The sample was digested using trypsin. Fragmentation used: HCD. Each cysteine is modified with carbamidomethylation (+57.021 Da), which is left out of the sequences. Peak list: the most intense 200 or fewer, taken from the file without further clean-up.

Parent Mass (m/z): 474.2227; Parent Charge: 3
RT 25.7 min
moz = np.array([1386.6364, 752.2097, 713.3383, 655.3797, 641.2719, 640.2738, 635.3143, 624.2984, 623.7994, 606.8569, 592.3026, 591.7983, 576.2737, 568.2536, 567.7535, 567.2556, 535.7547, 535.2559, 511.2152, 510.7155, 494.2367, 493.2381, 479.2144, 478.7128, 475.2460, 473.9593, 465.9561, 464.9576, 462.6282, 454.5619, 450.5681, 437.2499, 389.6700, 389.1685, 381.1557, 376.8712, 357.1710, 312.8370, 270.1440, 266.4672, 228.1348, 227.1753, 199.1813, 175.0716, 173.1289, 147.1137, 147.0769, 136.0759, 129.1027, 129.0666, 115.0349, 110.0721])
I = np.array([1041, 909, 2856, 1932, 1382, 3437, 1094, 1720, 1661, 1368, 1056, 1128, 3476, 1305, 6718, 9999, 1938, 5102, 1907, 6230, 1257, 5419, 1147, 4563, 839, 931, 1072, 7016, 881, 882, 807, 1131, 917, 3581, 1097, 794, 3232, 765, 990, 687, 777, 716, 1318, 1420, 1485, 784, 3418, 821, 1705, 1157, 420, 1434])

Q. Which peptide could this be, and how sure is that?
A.
#1 SSIINEHM[+15.9949]GSSSR (0.99)

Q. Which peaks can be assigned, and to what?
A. imm(H) at 110.0721, a2 at 147.0769, b2 at 175.0716, II-CO internal at 199.1813, II internal at 227.1753, IN internal at 228.1348, b3-H2O at 270.1440, y7-CH4SO++ at 357.1710, NEH internal at 381.1557, y7++ at 389.1685, y7++ isotope at 389.6700, y9-CH4SO++ at 478.7128, y9-CH4SO++ isotope at 479.2144, y5 at 493.2381, INEH internal at 494.2367, y9++ at 510.7155, y9++ isotope at 511.2152, y10-CH4SO++ at 535.2559, y10-CH4SO++ isotope at 535.7547, y10++ at 567.2556, y10++ isotope at 567.7535, y10++ 2nd isotope at 568.2536, y6-CH4SO at 576.2737, y11-CH4SO++ at 591.7983, y11-CH4SO++ isotope at 592.3026, y11++ at 623.7994, y11++ isotope at 624.2984, y6 at 640.2738, y6 isotope at 641.2719, y7-CH4SO at 713.3383

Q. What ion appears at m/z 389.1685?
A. Ion: y7++. m/z: 389.1685. Corresponds to the last 7 residues (HMGSSSR), charge 2+.

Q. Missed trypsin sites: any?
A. The peptide contains none.

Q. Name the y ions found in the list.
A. y5, y6, y7, y9, y10 and y11.

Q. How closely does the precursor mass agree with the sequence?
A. The mass error is +3.5 ppm, as the calculated m/z is 474.2210.